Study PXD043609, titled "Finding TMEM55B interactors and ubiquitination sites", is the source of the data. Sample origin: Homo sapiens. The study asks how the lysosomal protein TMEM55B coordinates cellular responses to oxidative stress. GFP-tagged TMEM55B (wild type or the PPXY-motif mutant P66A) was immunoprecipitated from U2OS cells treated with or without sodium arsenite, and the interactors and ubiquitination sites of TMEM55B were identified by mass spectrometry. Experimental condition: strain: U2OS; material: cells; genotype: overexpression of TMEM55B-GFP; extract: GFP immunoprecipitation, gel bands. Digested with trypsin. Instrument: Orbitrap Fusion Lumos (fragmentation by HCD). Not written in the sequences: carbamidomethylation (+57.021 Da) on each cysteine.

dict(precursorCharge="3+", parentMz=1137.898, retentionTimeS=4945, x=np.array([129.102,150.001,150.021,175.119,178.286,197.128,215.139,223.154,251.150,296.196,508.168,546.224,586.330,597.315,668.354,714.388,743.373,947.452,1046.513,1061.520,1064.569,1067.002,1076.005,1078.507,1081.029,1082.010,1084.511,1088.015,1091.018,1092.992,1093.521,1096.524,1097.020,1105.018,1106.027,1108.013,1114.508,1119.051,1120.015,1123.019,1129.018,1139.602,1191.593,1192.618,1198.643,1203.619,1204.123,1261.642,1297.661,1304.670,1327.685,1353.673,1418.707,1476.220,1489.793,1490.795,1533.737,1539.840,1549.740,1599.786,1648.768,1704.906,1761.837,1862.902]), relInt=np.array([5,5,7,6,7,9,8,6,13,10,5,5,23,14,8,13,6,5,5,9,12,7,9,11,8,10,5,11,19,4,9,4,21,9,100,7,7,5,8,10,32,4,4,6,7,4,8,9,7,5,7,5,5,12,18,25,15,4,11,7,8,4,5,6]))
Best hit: ITVFDENADEASTAELSKPTVQ[Deamidated]PWIAPPMPR (long shot) / ITVFDEN[Deamidated]ADEASTAELSKPTVQPWIAPPMPR (long shot)
Precursor neutral mass: 3410.672 Da
Interpreted peaks under the best match: 175.119 y1, 597.315 y5, 668.354 y6, 1064.569 y9, 1490.795 y13, 1139.602 y21²⁺, 1204.123 y22²⁺, 1261.642 y23²⁺, 1418.707 y26²⁺, 1476.220 y27²⁺, 1549.740 y28²⁺, 215.139 b2, 197.128 b2-H2O, 296.196 b3-H2O